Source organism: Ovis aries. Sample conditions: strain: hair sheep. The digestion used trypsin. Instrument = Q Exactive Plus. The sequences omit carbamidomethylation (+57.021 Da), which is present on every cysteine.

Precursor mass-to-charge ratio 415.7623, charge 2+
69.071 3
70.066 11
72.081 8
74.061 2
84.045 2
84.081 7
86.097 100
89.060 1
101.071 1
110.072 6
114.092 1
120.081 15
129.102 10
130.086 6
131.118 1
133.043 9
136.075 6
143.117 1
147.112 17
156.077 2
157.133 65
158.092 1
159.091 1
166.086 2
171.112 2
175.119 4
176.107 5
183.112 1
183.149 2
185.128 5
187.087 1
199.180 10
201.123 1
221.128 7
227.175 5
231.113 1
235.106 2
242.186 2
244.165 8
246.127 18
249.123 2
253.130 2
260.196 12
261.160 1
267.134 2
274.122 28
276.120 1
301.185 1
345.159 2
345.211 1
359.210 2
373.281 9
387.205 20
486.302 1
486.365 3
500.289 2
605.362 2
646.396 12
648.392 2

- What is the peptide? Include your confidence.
  AICILLK
Reliability: 0.95
Lower-ranked matches: none in contention

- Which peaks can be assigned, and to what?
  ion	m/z
y1	147.112
y2	260.196
y3	373.281
y4	486.365
y5	646.396
b2	185.128
b3	345.159
y1-H2O	129.102
y1-NH3	130.086
y2-H2O	242.186
a2	157.133
internal-IL-CO	199.180
internal-IL	227.175
internal-IC-CO	246.127
internal-IC	274.122
internal-ICI	387.205
internal-ICIL	500.289
imm(K-NH3)	84.081
imm(L/I)	86.097
imm(C(cam))	133.043

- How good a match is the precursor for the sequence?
  The error is +0.6 ppm relative to the theoretical m/z of 415.7620.

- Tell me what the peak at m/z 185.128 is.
  The ion at m/z 185.128 is b2, corresponding to the first 2 residues (AI), charge 1+.